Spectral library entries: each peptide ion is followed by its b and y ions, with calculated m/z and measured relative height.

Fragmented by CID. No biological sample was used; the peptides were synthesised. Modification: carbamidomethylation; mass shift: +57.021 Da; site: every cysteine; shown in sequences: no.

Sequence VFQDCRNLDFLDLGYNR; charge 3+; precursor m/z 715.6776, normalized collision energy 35
247.144;4 (b2), 289.162;4 (y2), 375.203;3 (b3), 425.725;2 (y7^2), 452.225;30 (y3), 460.706;2 (b7^2), 490.230;5 (b4), 499.259;6 (y8^2), 509.247;100 (y4), 517.248;10 (b8^2)
574.761;37 (b9^2), 613.314;2 (y10^2), 622.331;40 (y5), 648.296;53 (b10^2), 650.260;3 (b5), 670.336;2 (y11^2), 704.838;54 (b11^2), 737.358;80 (y6), 748.386;5 (y12^2), 762.351;83 (b12^2)
806.361;7 (b6), 818.893;65 (b13^2), 828.402;12 (y13^2), 847.404;32 (b14^2), 850.442;30 (y7), 885.915;23 (y14^2), 920.404;4 (b7), 928.935;9 (b15^2), 949.944;42 (y15^2), 985.957;2 (b16^2)
997.510;15 (y8), 1023.479;5 (y16^2), 1033.488;4 (b8), 1112.537;11 (y9), 1148.515;7 (b9), 1295.584;3 (b10)

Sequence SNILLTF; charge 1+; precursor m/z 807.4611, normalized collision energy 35
267.134;2 (y2), 315.166;12 (b3), 380.218;2 (y3), 428.250;28 (b4), 493.302;5 (y4), 541.334;80 (b5), 606.386;15 (y5), 642.382;100 (b6), 720.429;1 (y6)

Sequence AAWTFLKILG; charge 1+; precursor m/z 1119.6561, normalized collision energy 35
430.208;2 (b4), 543.386;3 (y5), 577.277;5 (b5), 690.361;16 (b6), 818.456;10 (b7), 931.540;100 (b8), 1044.624;96 (b9)

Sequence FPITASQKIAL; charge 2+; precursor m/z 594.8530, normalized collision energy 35
203.139;13 (y2), 245.128;20 (b2), 286.692;1 (y5^2), 316.223;3 (y3), 330.208;2 (y6^2), 358.213;19 (b3), 437.245;9 (b8^2), 444.318;10 (y4), 459.260;12 (b4), 472.792;30 (y9^2)
493.787;50 (b9^2), 521.319;37 (y10^2), 529.306;100 (b10^2), 530.297;43 (b5), 572.377;20 (y5), 617.329;4 (b6), 659.409;30 (y6), 730.446;26 (y7), 745.388;16 (b7), 831.493;63 (y8)
873.483;30 (b8), 944.578;31 (y9), 986.567;44 (b9), 1041.630;3 (y10), 1057.604;14 (b10)

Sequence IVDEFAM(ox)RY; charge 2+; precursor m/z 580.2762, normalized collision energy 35
182.081;48 (y1), 213.160;19 (b2), 328.187;10 (b3), 338.182;11 (y2), 352.165;7 (y5^2), 416.687;1 (y6^2), 457.229;13 (b4), 474.200;7 (y7^2), 485.218;19 (y3), 489.739;74 (b8^2)
523.734;6 (y8^2), 556.255;37 (y4), 604.298;10 (b5), 675.335;10 (b6), 703.323;31 (y5), 822.370;7 (b7), 832.366;13 (y6), 947.393;94 (y7), 978.471;100 (b8), 1046.461;5 (y8)

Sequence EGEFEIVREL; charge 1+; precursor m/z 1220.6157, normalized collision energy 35
417.246;3 (y3), 516.314;5 (y4), 592.225;4 (b5), 629.398;29 (y5), 705.309;4 (b6), 758.441;3 (y6), 804.377;2 (b7), 905.509;83 (y7), 960.479;33 (b8), 1034.552;8 (y8)
1089.521;59 (b9), 1091.573;100 (y9)

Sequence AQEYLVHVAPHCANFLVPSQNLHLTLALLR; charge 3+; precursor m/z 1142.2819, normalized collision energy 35
472.324;2 (y4), 585.408;2 (y5), 605.293;1 (b5), 686.456;6 (y6), 689.912;1 (y12^2), 704.361;4 (b6), 738.438;14 (y13^2), 738.856;15 (b13^2), 787.972;7 (y14^2), 795.878;7 (b14^2)
799.540;6 (y7), 841.420;9 (b7), 844.515;2 (y15^2), 869.412;21 (b15^2), 918.049;4 (y16^2), 925.954;43 (b16^2), 936.599;10 (y8), 940.489;24 (b8), 975.488;62 (b17^2), 1010.589;7 (y18^2)
1011.526;24 (b9), 1049.683;4 (y9), 1090.604;3 (y19^2), 1108.579;1 (b10), 1131.560;2 (b20^2), 1159.134;7 (y20^2), 1163.726;5 (y10), 1188.581;2 (b21^2), 1207.660;22 (y21^2), 1243.178;20 (y22^2)
1245.637;7 (b11), 1291.784;1 (y11), 1292.713;10 (y23^2), 1313.653;1 (b23^2), 1361.242;21 (y24^2), 1370.195;4 (b24^2), 1378.817;4 (y12), 1405.668;1 (b12), 1410.776;6 (y25^2), 1467.318;2 (y26^2)
1475.869;100 (y13), 1476.705;68 (b13), 1512.779;2 (b27^2), 1548.850;1 (y27^2), 1569.321;2 (b28^2), 1574.938;11 (y14), 1590.748;1 (b14), 1625.863;3 (b29^2), 1688.022;3 (y15), 1850.901;2 (b16)
1949.969;9 (b17)

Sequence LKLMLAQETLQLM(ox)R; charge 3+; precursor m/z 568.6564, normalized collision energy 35
175.119;5 (y1), 242.186;19 (b2), 243.659;8 (b4^2), 282.152;11 (y4^2), 322.154;24 (y2), 338.694;16 (y5^2), 355.270;11 (b3), 389.218;14 (y6^2), 399.749;5 (b7^2), 435.238;81 (y3)
453.739;11 (y7^2), 464.270;11 (b8^2), 486.311;30 (b4), 514.794;22 (b9^2), 517.769;19 (y8^2), 553.287;35 (y9^2), 563.297;78 (y4), 599.395;35 (b5), 609.829;22 (y10^2), 635.365;35 (b11^2)
670.432;27 (b6), 675.349;3 (y11^2), 676.381;54 (y5), 691.907;8 (b12^2), 731.891;100 (y12^2), 765.425;11 (b13^2), 777.429;27 (y6), 795.939;8 (y13^2), 798.491;14 (b7), 906.471;16 (y7)
927.533;14 (b8), 1028.581;14 (b9), 1141.665;11 (b10)

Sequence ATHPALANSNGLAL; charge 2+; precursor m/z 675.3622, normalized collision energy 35
203.139;4 (y2), 310.151;2 (b3), 373.245;2 (y4), 432.222;3 (b9^2), 478.241;3 (b5), 487.287;1 (y5), 517.754;6 (b11^2), 574.320;55 (y6), 591.325;10 (b6), 609.815;100 (b13^2)
639.844;1 (y13^2), 662.362;6 (b7), 688.362;2 (y7), 759.400;4 (y8), 776.405;6 (b8), 863.437;2 (b9), 872.484;2 (y9), 977.480;5 (b10), 1034.501;5 (b11), 1040.573;4 (y11)
1147.585;23 (b12)

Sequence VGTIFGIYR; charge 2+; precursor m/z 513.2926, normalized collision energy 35
157.097;1 (b2), 175.119;4 (y1), 254.648;2 (y4^2), 258.145;9 (b3), 328.182;1 (y5^2), 338.182;19 (y2), 371.229;12 (b4), 384.724;2 (y6^2), 435.248;10 (y7^2), 451.266;6 (y3)
463.758;1 (y8^2), 508.288;36 (y4), 575.319;2 (b6), 655.356;100 (y5), 688.403;5 (b7), 768.440;14 (y6), 851.466;1 (b8), 869.488;6 (y7), 926.509;5 (y8)

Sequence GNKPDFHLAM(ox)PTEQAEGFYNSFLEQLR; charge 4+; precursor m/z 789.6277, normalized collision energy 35
288.203;7 (y2), 300.167;1 (b3), 329.698;4 (y5^2), 397.219;2 (b4), 398.690;4 (b7^2), 403.232;4 (y6^2), 416.262;20 (y3), 446.748;1 (y7^2), 485.563;1 (b13^3), 490.751;2 (b9^2)
503.769;3 (y8^2), 512.246;11 (b5), 528.249;21 (b14^3), 545.304;74 (y4), 551.928;8 (b15^3), 564.269;14 (b10^2), 585.301;9 (y9^2), 594.942;5 (b16^3), 612.795;1 (b11^2), 613.949;13 (b17^3)
658.388;63 (y5), 659.315;27 (b6), 663.319;33 (b12^2), 687.346;5 (y11^2), 717.326;46 (b19^3), 727.840;4 (b13^2), 751.867;3 (y12^2), 755.341;38 (b20^3), 796.374;2 (b7), 805.457;33 (y6)
827.388;51 (b15^2), 833.374;29 (b22^3), 871.069;89 (b23^3), 882.088;5 (y22^3), 892.489;58 (y7), 909.458;17 (b8), 914.083;48 (b24^3), 915.936;2 (y15^2), 920.420;52 (b17^2), 952.781;4 (y24^3)
956.769;62 (b25^3), 966.460;1 (y16^2), 993.954;100 (b18^2), 995.480;18 (y25^3), 1006.532;39 (y8), 1014.987;2 (y17^2), 1075.486;25 (b19^2), 1088.504;8 (y18^2), 1127.530;6 (b10), 1132.507;16 (b20^2)
1169.595;10 (y9), 1176.024;6 (b21^2), 1224.583;2 (b11), 1249.558;8 (b22^2), 1306.100;2 (b23^2), 1316.663;2 (y10), 1373.685;2 (y11), 1434.650;1 (b25^2)

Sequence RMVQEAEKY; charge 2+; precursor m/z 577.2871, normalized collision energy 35
182.081;2 (y1), 258.142;2 (b4^2), 310.176;14 (y2), 387.217;5 (b3), 422.703;1 (b7^2), 439.219;2 (y3), 486.750;2 (b8^2), 510.256;6 (y4), 515.276;9 (b4), 639.298;1 (y5)
644.318;21 (b5), 715.356;28 (b6), 844.398;100 (b7), 972.493;12 (b8)

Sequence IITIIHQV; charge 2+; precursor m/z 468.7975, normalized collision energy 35
227.175;35 (b2), 246.145;2 (y2), 328.223;8 (b3), 355.713;3 (y6^2), 383.204;6 (y3), 410.258;5 (b7^2), 441.307;10 (b4), 496.288;18 (y4), 554.391;3 (b5), 609.372;10 (y5)
691.450;2 (b6), 710.420;100 (y6), 819.509;2 (b7), 823.504;2 (y7)